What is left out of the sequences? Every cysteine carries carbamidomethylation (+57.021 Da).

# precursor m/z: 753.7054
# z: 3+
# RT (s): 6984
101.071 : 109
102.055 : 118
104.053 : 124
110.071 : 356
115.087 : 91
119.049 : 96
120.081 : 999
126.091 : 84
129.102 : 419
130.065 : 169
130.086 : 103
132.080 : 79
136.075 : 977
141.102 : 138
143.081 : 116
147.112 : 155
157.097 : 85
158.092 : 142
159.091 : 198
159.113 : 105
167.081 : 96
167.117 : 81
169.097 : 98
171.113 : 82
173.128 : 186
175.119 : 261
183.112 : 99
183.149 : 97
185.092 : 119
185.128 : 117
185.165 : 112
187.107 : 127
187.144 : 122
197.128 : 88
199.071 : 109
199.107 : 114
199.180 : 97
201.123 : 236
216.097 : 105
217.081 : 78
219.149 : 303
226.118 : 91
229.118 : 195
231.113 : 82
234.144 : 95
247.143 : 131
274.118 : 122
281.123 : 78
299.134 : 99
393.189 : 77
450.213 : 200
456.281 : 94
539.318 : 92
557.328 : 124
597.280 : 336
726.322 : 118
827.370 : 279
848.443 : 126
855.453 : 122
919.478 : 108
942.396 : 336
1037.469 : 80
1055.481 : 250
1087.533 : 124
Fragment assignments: y1+ +R (175.12); y3+ +SM (393.19); y4+ +G (450.21); y5+ +F (597.28); y6+ +E (726.32); y7+ +T (827.37); y8+ +D (942.40); y9+ +L (1055.48); b4+ (456.28); b5+ +T (557.33); b8+ +PSN (855.45); y1-NH3+ (158.09); y9-H2O+ (1037.47); b5-H2O+ (539.32); b10-H2O+ (1087.53); PS-CO internal (157.10); SV-CO internal (159.11); PS-H2O internal (167.08); SV-H2O internal (169.10); TP-CO internal (171.11); VT-CO internal (173.13); VT-H2O internal (183.11); PS internal (185.09); SV internal (187.11); DT-H2O internal (199.07); TP internal (199.11); VT internal (201.12); DT internal (217.08); ID internal (229.12); PSN-H2O internal (281.12); PSN internal (299.13); immonium E (102.06); immonium M (104.05); immonium F (120.08); immonium Y (136.08)
Sequence: KIDVTPSNYSVLDTEFGSMR
Certainty: 99%
Modifications: none
Bond coverage: 11 of 19
Precursor neutral mass: 2258.094 Da

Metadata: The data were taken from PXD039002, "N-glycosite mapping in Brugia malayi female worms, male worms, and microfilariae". The sample under study is from Brugia malayi. Conditions of this sample: material: microfilariae; time: microfilariae; treatment: PNGase F deglycosylation in 18O water; extract: total tryptic peptides (no enrichment). The enzyme used for digestion was trypsin. Measured on Q Exactive (HCD).